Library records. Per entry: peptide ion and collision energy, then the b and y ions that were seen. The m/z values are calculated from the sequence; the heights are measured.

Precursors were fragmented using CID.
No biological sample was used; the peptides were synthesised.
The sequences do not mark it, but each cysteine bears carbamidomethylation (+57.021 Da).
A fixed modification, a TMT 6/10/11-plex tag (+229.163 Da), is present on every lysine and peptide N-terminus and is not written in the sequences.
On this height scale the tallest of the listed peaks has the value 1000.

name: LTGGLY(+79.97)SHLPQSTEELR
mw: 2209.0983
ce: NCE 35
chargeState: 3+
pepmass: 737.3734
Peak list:
288.203  50 (y2)
343.254  20 (b1)
417.246  20 (y3)
444.302  20 (b2)
480.243  50 (y8(2+))
501.323  10 (b3)
536.785  20 (y9(2+))
546.288  80 (y4)
558.345  10 (b4)
569.778  480 (b8(2+))
605.315  20 (y10(2+))
626.320  260 (b9(2+))
647.336  20 (y5)
648.831  20 (y11(2+))
671.429  40 (b5)
674.847  20 (b10(2+))
862.427  20 (y7)
883.909  10 (y15(2+))
897.437  30 (b14(2+))
914.459  70 (b6)
934.433  20 (y16(2+))
959.479  1000 (y8)
961.959  230 (b15(2+))
1001.491  80 (b7)
1018.501  40 (b16(2+))
1072.563  80 (y9)
1138.550  30 (b8)
1251.634  40 (b9)

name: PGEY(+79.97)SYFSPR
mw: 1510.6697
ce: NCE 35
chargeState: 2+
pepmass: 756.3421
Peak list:
272.172  430 (y2)
359.204  500 (y3)
384.244  130 (b2)
506.272  250 (y4)
513.287  420 (b3)
669.336  190 (y5)
843.349  120 (b5)
999.397  350 (y7)
1006.412  400 (b6)
1128.440  70 (y8)
1153.480  1000 (b7)
1185.461  220 (y9)
1240.512  250 (b8)
1337.565  300 (b9)

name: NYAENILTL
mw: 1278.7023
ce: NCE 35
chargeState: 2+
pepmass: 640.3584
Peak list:
233.150  333 (y2)
344.213  95 (b1)
346.234  191 (y3)
573.361  48 (y5)
707.356  48 (b4)
821.399  191 (b5)
934.483  715 (b6)
1047.567  1000 (b7)

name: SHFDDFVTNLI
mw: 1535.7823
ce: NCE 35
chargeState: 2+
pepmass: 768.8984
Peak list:
460.277  20 (y4)
489.730  50 (b6(2+))
539.264  70 (b7(2+))
589.788  40 (b8(2+))
646.809  270 (b9(2+))
703.351  1000 (b10(2+))
716.357  20 (b4)
831.383  30 (b5)
978.452  40 (b6)
1077.520  130 (b7)
1178.568  30 (b8)

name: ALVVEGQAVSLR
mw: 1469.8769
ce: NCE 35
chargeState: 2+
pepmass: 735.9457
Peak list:
288.203  20 (y2)
301.207  540 (b1)
375.235  90 (y3)
414.291  830 (b2)
474.303  60 (y4)
513.360  1000 (b3)
545.341  100 (y5)
585.846  10 (y11(2+))
612.428  720 (b4)
673.399  70 (y6)
730.421  570 (y7)
741.471  320 (b5)
798.492  90 (b6)
859.463  540 (y8)
926.551  160 (b7)
958.532  950 (y9)
997.588  250 (b8)
1057.600  620 (y10)
1096.656  250 (b9)
1170.684  500 (y11)
1183.688  80 (b10)
1296.772  40 (b11)

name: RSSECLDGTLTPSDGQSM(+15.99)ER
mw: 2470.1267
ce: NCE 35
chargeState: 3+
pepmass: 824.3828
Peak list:
345.193  43 (b4(2+))
425.208  21 (b5(2+))
473.303  43 (b2)
511.714  192 (y9(2+))
539.263  1000 (b7(2+))
562.238  64 (y10(2+))
567.774  64 (b8(2+))
618.298  234 (b9(2+))
666.288  149 (y5)
669.304  21 (y12(2+))
674.840  255 (b10(2+))
689.378  43 (b4)
723.309  234 (y6)
725.364  553 (b11(2+))
755.328  43 (y14(2+))
773.890  21 (b12(2+))
811.870  43 (y15(2+))
838.336  43 (y7)
874.920  213 (b14(2+))
891.885  43 (y16(2+))
903.430  21 (b15(2+))
925.368  64 (y8)
962.493  43 (b6)
967.460  21 (b16(2+))
999.923  43 (y18(2+))
1022.421  553 (y9)
1077.520  64 (b7)
1084.494  21 (b18(2+))
1123.468  170 (y10)
1149.015  85 (b19(2+))
1235.589  21 (b9)
1236.552  43 (y11)
1348.673  43 (b10)
1394.622  149 (y13)
1449.720  64 (b11)

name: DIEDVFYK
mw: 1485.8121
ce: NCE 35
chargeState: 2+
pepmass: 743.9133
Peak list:
345.197  250 (b1)
376.276  250 (y1)
458.281  90 (b2)
539.339  240 (y2)
587.324  250 (b3)
686.407  340 (y3)
702.351  1000 (b4)
785.476  860 (y4)
801.419  280 (b5)
900.503  250 (y5)
948.488  230 (b6)
1029.545  190 (y6)
1111.551  180 (b7)
1142.630  170 (y7)

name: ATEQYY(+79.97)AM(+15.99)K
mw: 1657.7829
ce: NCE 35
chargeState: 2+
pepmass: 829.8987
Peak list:
301.207  370 (b1)
376.276  440 (y1)
402.255  260 (b2)
500.724  20 (y5(2+))
523.311  80 (y2)
531.298  820 (b3)
594.348  150 (y3)
629.275  20 (y7(2+))
659.356  530 (b4)
679.799  40 (y8(2+))
822.419  1000 (b5)
837.378  80 (y4)
1000.441  300 (y5)
1065.449  150 (b6)
1128.500  40 (y6)
1136.486  140 (b7)
1257.542  50 (y7)
1283.522  160 (b8)
1358.590  170 (y8)